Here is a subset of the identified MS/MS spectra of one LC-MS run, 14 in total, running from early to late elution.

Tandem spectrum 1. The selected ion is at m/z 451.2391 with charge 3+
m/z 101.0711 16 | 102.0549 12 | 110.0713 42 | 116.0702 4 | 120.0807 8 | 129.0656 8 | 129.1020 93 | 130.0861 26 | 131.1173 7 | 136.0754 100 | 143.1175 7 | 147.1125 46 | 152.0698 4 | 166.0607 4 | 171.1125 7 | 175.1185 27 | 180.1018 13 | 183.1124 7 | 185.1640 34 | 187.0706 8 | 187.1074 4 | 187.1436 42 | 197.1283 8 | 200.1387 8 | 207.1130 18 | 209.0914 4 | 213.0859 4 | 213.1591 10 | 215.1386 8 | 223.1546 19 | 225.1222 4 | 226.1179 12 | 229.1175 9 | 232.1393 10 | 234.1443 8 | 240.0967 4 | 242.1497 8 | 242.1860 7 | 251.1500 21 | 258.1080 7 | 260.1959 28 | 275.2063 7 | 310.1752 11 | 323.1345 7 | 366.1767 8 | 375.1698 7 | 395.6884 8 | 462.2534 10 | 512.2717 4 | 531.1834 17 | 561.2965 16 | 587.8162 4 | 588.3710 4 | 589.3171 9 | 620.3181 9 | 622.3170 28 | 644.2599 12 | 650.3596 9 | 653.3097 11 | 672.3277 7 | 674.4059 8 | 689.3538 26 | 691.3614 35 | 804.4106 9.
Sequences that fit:
* IM(ox)NLNKPSQYK - 0.90
Assignments: imm(Q) = 101.0711, y1-H2O = 129.1020, y1-NH3 = 130.0861, imm(Y) = 136.0754, y1 = 147.1125, b2-CH4SO = 197.1283, y2 = 310.1752, b3 = 375.1698, y5 = 622.3170

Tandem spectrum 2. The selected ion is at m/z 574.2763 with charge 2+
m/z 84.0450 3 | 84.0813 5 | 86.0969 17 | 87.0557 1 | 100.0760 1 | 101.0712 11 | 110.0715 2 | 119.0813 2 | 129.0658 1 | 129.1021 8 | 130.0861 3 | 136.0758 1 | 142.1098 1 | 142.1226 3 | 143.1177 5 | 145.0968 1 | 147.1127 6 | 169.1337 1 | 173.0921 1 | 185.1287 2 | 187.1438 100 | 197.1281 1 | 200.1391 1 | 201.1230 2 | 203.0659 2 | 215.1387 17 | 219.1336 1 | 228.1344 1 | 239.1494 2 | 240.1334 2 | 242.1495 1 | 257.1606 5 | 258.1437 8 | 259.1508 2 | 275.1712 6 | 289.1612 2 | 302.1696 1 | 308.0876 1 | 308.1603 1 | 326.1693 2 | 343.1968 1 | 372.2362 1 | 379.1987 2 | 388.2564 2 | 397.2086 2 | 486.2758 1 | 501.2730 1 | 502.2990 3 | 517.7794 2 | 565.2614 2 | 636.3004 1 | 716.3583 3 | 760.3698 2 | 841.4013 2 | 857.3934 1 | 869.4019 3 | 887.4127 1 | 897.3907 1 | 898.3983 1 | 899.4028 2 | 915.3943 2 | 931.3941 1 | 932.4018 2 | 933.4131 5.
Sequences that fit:
* TLSGFMNYSK - 0.90
Assignments: imm(K-NH3) = 84.0813, imm(L/I) = 86.0969, imm(N) = 87.0557, y1-H2O = 129.1021, y1-NH3 = 130.0861, imm(Y) = 136.0758, y1 = 147.1127, a2 = 187.1438, b2-H2O = 197.1281, internal-LS = 201.1230, b2 = 215.1387, internal-LSG-H2O = 240.1334, internal-LSG = 258.1437, b3 = 302.1696, y3-H2O = 379.1987, y3 = 397.2086, y8-H2O = 915.3943, y8 = 933.4131

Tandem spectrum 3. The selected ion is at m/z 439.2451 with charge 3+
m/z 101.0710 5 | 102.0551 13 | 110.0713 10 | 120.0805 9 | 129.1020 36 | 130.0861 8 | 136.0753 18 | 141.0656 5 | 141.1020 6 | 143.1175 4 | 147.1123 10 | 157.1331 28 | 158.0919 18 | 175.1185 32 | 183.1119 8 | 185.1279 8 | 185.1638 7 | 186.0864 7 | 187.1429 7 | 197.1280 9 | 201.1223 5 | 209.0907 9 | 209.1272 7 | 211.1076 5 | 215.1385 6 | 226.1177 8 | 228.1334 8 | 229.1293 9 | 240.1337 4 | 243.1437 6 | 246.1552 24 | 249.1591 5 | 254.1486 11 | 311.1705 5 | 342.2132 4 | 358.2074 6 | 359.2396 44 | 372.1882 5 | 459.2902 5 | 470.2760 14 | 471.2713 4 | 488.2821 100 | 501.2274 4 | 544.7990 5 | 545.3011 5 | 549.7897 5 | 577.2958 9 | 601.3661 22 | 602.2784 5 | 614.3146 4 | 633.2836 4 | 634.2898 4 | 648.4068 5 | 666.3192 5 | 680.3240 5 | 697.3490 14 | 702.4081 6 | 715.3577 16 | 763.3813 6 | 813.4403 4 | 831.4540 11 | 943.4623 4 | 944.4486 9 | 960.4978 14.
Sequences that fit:
* LNKEETIELAR - 0.90
Assignments: imm(E) = 102.0551, internal-LA-CO = 157.1331, y1-NH3 = 158.0919, y1 = 175.1185, internal-LA = 185.1279, internal-TI-CO = 187.1429, internal-TI-H2O = 197.1280, b2-NH3 = 211.1076, internal-TI = 215.1385, b2 = 228.1334, y2-NH3 = 229.1293, internal-NK = 243.1437, y2 = 246.1552, y3-NH3 = 342.2132, y3 = 359.2396, internal-NKE = 372.1882, y4-H2O = 470.2760, y4 = 488.2821, internal-NKEE = 501.2274, y9^2+ = 544.7990, y9^2+ isotope = 545.3011, y5 = 601.3661, b5 = 614.3146, b6-H2O = 697.3490, y6 = 702.4081, b6 = 715.3577, y7-H2O = 813.4403, y7 = 831.4540, y8-NH3 = 943.4623, y8 = 960.4978

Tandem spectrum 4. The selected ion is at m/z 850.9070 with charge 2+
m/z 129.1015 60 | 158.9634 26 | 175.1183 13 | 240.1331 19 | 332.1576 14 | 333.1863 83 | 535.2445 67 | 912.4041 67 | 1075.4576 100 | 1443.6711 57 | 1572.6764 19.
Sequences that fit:
* KEGPTIYYVDSDGTR - 0.90
Assignments: y1 = 175.1183, b2-H2O = 240.1331, y3 = 333.1863, y5 = 535.2445, y8 = 912.4041, y9 = 1075.4576, y13 = 1443.6711

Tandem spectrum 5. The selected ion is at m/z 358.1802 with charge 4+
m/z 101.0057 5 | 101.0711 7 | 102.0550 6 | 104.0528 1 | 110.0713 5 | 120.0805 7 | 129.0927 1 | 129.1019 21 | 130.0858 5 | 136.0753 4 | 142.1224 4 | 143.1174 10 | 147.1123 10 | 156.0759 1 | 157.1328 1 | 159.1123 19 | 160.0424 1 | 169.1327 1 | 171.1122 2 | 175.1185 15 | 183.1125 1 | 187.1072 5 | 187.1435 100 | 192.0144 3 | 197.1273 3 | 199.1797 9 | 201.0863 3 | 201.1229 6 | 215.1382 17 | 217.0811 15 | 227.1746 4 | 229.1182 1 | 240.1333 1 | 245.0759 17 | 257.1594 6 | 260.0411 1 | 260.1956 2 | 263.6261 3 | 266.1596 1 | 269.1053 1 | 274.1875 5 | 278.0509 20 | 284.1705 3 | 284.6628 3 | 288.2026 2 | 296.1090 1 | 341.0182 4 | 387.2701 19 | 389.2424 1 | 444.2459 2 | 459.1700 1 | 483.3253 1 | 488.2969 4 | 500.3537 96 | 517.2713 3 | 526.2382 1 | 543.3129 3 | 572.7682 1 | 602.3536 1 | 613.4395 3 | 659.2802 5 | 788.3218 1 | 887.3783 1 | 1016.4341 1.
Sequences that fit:
* VSVKEVEDEMHK - 0.90
Assignments: imm(E) = 102.0550, imm(M) = 104.0528, imm(H) = 110.0713, y1-H2O = 129.1019, y1-NH3 = 130.0858, y1 = 147.1123, a2 = 159.1123, b2 = 187.1072, y4-H2O^2+ = 263.6261, y2-H2O = 266.1596, y2 = 284.1705, y4-H2O = 526.2382, b5 = 543.3129, y9^2+ = 572.7682, y5 = 659.2802, y6 = 788.3218, y8 = 1016.4341

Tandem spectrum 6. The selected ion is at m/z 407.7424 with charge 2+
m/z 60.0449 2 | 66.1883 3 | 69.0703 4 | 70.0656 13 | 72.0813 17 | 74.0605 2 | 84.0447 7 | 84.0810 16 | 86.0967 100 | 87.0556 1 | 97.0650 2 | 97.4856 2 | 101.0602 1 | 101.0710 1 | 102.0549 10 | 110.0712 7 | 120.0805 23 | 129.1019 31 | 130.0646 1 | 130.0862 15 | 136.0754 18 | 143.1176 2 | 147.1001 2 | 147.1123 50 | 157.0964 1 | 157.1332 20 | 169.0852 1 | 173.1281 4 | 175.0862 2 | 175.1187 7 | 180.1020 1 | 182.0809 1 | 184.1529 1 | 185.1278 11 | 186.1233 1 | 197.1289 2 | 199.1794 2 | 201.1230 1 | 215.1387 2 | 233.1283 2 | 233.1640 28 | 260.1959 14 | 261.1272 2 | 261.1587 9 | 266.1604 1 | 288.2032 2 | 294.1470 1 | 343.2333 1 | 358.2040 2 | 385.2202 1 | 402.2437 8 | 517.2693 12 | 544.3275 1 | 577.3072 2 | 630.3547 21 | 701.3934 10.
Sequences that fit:
* LAIDNLR - 0.99
Assignments: imm(L/I) = 86.0967, imm(N) = 87.0556, a2 = 157.1332, y1 = 175.1187, b2 = 185.1278, y2 = 288.2032, y3-NH3 = 385.2202, y3 = 402.2437, y4 = 517.2693, y5 = 630.3547, y6 = 701.3934

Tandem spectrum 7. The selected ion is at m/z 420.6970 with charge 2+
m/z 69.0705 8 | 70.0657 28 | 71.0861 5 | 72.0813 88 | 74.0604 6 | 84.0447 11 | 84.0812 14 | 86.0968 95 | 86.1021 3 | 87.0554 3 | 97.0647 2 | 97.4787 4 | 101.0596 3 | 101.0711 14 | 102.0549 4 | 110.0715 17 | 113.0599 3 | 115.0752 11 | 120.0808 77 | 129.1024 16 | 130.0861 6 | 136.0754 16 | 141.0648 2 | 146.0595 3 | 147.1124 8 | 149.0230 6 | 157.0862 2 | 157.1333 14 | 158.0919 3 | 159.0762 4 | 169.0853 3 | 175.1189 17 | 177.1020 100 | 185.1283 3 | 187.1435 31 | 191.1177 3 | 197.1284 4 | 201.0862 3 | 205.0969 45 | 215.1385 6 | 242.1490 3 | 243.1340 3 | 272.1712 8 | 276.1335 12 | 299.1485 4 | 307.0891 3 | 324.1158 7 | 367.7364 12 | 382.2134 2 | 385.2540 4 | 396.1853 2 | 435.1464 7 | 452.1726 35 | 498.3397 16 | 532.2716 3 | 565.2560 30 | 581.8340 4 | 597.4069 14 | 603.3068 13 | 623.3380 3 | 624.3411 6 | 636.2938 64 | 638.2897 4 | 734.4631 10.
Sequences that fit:
* GFAIQC(mmts)R - 0.99
Assignments: imm(Q-NH3) = 84.0447, imm(L/I) = 86.0968, imm(Q) = 101.0711, imm(F) = 120.0808, internal-AI-CO = 157.1333, y1-NH3 = 158.0919, y1 = 175.1189, a2 = 177.1020, internal-AI = 185.1283, b2 = 205.0969, internal-IQ = 242.1490, b3 = 276.1335, y2-NH3 = 307.0891, y2 = 324.1158, y3-NH3 = 435.1464, y3 = 452.1726, y4 = 565.2560, y5 = 636.2938

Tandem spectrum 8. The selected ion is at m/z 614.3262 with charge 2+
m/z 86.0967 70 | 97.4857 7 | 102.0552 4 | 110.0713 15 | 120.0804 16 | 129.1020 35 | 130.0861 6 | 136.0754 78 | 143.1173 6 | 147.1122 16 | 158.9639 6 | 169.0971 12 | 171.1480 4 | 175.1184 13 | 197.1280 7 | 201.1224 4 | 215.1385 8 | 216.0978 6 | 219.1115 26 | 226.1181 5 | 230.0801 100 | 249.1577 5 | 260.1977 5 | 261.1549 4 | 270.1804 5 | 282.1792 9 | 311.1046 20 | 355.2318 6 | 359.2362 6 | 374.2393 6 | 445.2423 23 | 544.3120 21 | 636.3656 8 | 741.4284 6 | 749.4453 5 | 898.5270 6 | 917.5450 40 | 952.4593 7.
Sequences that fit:
* YM(ox)PAIYVLNK - 0.99
Assignments: imm(L/I) = 86.0967, y1-H2O = 129.1020, y1-NH3 = 130.0861, imm(Y) = 136.0754, y1 = 147.1122, internal-PA = 169.0971, y2 = 261.1549, internal-PAI = 282.1792, b2 = 311.1046, y3 = 374.2393, internal-PAIY = 445.2423, internal-PAIYV = 544.3120, y5 = 636.3656, y6 = 749.4453, y8 = 917.5450

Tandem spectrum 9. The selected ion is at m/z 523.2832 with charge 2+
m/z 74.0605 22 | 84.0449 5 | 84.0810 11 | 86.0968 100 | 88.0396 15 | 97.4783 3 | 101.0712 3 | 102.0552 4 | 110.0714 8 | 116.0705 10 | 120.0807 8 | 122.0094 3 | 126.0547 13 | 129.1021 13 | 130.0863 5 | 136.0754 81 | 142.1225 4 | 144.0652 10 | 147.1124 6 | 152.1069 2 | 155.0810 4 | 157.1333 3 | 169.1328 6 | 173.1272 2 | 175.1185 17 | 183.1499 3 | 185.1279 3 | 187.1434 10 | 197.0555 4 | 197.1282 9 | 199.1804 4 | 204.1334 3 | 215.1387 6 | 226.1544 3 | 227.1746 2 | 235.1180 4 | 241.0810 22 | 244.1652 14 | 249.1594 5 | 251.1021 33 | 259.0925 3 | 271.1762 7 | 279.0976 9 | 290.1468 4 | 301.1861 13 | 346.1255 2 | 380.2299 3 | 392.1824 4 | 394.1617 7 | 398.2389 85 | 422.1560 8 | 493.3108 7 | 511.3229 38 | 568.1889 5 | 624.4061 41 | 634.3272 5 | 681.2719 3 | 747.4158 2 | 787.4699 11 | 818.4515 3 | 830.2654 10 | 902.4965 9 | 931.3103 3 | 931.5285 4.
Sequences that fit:
* (ac)-TDYILPGPK - 0.99
Assignments: imm(T) = 74.0605, imm(K-NH3) = 84.0810, imm(L/I) = 86.0968, imm(D) = 88.0396, a1 = 116.0705, y1-H2O = 129.1021, y1-NH3 = 130.0863, imm(Y) = 136.0754, b1 = 144.0652, y1 = 147.1124, internal-PG = 155.0810, internal-IL-CO = 199.1804, y2-H2O = 226.1544, internal-IL = 227.1746, b2-H2O = 241.0810, y2 = 244.1652, internal-DY-CO = 251.1021, b2 = 259.0925, internal-DY = 279.0976, y3 = 301.1861, y4-H2O = 380.2299, internal-DYI = 392.1824, a3 = 394.1617, y4 = 398.2389, b3 = 422.1560, y5 = 511.3229, y6 = 624.4061, y7 = 787.4699, y8 = 902.4965

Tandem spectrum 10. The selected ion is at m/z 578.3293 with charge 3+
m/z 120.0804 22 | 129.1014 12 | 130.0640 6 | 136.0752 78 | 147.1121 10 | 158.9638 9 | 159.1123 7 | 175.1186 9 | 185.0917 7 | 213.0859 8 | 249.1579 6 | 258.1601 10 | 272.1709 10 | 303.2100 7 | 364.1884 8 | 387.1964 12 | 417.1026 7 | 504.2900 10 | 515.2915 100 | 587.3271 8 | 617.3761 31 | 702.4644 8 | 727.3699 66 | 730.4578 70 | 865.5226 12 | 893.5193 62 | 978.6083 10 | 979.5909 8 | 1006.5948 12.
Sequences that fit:
* RISFILYLPDPDRK - 0.99
Assignments: imm(F) = 120.0804, y1-H2O = 129.1014, imm(Y) = 136.0752, y1 = 147.1121, internal-PD-CO = 185.0917, internal-PD = 213.0859, y2 = 303.2100, y6^2+ = 364.1884, b4 = 504.2900, y4 = 515.2915, b5 = 617.3761, a6 = 702.4644, y6 = 727.3699, b6 = 730.4578, a7 = 865.5226, b7 = 893.5193, a8 = 978.6083, b8 = 1006.5948

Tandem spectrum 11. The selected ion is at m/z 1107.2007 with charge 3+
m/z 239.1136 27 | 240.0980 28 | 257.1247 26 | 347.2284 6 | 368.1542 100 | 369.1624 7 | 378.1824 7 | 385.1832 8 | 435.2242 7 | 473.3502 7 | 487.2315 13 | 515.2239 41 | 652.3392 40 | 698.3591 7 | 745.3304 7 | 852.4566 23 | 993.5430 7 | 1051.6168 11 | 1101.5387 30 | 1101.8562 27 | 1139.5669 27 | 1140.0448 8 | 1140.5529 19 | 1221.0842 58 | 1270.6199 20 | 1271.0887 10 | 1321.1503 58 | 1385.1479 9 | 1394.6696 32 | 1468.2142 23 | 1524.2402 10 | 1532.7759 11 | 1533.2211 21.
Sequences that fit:
* QQQFFTVYSENEDSERQPILLDVYSQR - 0.90
Assignments: b2-H2O = 239.1136, b2-NH3 = 240.0980, b2 = 257.1247, b3-NH3 = 368.1542, b3 = 385.1832, b4-NH3 = 515.2239, y5 = 652.3392, y14^2+ = 852.4566, y8 = 993.5430, prec-NH3^3+ = 1101.5387, y19^2+ = 1139.5669, y20^2+ = 1221.0842, y21^2+ = 1270.6199, y22^2+ = 1321.1503, y23^2+ = 1394.6696, y24^2+ = 1468.2142

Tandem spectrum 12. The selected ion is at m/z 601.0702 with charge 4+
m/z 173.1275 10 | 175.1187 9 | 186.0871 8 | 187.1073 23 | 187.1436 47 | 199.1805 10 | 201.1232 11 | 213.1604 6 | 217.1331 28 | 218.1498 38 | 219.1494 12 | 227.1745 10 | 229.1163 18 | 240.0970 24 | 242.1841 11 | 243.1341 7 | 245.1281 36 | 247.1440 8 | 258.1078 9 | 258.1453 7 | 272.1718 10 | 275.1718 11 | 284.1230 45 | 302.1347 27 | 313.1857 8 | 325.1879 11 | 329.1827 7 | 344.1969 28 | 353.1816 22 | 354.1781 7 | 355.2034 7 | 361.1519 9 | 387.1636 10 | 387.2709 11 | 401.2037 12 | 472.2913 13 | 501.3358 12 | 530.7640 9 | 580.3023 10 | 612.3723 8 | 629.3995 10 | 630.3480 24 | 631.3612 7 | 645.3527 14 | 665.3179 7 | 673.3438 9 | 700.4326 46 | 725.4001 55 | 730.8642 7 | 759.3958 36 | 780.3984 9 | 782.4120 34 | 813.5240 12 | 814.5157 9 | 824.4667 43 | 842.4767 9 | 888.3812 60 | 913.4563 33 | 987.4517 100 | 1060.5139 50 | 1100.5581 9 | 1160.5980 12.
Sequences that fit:
* EQLKPFVVDSVVFMHNAIEAK - 0.99
Assignments: y2-NH3 = 201.1232, y2 = 218.1498, b2-H2O = 240.0970, b2 = 258.1078, internal-VDS-H2O = 284.1230, internal-VDS = 302.1347, y3-H2O = 329.1827, internal-PFV = 344.1969, b3-H2O = 353.1816, y9^3+ = 354.1781, internal-VVDS = 401.2037, internal-KPFV = 472.2913, y9^2+ = 530.7640, y10^2+ = 580.3023, y6 = 645.3527, y12^2+ = 673.3438, b6-H2O = 725.4001, y13^2+ = 730.8642, y14^2+ = 780.3984, y7 = 782.4120, b7-H2O = 824.4667, b7 = 842.4767, y8 = 913.4563, y9 = 1060.5139

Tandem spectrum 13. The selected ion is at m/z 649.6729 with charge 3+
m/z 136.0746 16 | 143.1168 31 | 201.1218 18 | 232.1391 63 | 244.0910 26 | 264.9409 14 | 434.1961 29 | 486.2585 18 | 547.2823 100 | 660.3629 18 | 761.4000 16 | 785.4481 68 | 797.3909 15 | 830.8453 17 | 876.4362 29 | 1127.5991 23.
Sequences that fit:
* STIGNSLVDALDTLISDGR - 0.90
Assignments: internal-SL = 201.1218, y2 = 232.1391, y4 = 434.1961, y9-H2O^2+ = 486.2585, y5 = 547.2823, y6 = 660.3629, y8 = 876.4362

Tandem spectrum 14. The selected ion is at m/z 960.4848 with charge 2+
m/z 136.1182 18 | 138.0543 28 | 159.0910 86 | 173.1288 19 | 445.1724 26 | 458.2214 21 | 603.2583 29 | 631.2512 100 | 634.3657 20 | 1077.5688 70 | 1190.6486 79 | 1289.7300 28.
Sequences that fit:
* (pyro)-QAFDWVLSNIEAQFLR - 0.90
Assignments: imm(W) = 159.0910, b4 = 445.1724, a5 = 603.2583, b5 = 631.2512, y5 = 634.3657, y9 = 1077.5688, y10 = 1190.6486, y11 = 1289.7300

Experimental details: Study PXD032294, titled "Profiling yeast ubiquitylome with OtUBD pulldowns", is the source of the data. Origin (species): Saccharomyces cerevisiae. The study tests an affinity resin built from a high-affinity ubiquitin-binding domain (OtUBD) for enriching ubiquitylated proteins from budding yeast lysates. One experiment compares OtUBD resin with a control resin under native and denaturing lysis. A second compares OtUBD-enriched ubiquitylomes of wild-type yeast with E3 ligase deletion strains (bre1Δ, pib1Δ) by label-free quantitation. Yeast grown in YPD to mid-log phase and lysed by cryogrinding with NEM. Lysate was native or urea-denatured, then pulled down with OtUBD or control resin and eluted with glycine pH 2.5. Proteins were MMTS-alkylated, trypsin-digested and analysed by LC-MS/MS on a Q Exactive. The sample: material: whole cell lysate, affinity pulldown eluate; medium: YPD; time: mid-exponential phase. Peptides were produced with trypsin as the protease. Analysis was carried out on Q Exactive.